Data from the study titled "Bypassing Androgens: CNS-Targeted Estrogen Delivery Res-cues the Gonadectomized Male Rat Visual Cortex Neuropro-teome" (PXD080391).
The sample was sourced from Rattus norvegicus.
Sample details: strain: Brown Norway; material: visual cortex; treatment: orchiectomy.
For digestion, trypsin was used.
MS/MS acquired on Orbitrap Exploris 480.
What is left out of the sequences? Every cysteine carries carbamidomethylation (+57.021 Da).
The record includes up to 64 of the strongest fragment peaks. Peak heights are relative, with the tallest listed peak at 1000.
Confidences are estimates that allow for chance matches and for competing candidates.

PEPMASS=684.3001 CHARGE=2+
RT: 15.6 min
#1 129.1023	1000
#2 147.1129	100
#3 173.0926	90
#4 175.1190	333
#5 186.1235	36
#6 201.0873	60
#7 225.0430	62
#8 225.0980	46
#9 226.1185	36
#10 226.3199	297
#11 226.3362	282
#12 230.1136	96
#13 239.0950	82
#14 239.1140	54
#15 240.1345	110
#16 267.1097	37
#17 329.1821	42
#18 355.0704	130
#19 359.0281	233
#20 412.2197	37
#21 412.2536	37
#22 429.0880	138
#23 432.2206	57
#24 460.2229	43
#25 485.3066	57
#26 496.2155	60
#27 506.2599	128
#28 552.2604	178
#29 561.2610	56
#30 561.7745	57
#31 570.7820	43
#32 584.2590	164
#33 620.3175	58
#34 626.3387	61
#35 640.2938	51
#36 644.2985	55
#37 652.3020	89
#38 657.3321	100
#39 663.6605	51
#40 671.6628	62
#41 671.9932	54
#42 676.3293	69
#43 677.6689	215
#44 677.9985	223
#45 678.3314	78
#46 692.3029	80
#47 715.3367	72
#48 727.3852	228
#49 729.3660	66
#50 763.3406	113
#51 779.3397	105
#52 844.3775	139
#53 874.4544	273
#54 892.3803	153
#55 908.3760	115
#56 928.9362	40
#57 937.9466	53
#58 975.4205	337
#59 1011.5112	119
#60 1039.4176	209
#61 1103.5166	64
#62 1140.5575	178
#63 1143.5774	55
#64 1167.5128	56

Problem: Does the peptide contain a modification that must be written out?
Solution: Yes, as follows: oxidation on M4.

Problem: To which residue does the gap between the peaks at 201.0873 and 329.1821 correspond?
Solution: Gap 128.0948: lysine (K), residue mass 128.0950.

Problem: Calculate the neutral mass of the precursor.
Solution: 1366.586 Da; that is (m/z − 1.00728) times 2.

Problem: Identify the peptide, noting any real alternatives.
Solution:
  AEKM[Oxidation]EAMEQER (highly likely, 85%)
  AEKMEAM[Oxidation]EQER (less likely, 15%)
Positional isomers that this scan does not fully resolve.

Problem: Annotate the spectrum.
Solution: [(175.1190, "y1"), (432.2206, "y3"), (561.2610, "y4"), (692.3029, "y5"), (763.3406, "y6"), (892.3803, "y7"), (1039.4176, "y8"), (1167.5128, "y9"), (584.2590, "y9++"), (201.0873, "b2"), (329.1821, "b3"), (975.4205, "y8-CH4SO"), (1103.5166, "y9-CH4SO"), (552.2604, "y9-CH4SO++"), (412.2197, "b4-CH4SO"), (173.0926, "a2"), (652.3020, "precursor-CH4SO++")]

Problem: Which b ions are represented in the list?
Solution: b2 and b3.

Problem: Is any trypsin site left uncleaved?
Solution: Cleavage did not occur after K3; the total is 1.

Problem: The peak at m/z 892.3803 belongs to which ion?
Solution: m/z: 892.3803 | Ion: y7 | Description: the last 7 residues (EAMEQER), charge 1+

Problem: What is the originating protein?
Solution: Rabphilin-3A (Rph3a, F1LPB9), residues 61 to 71.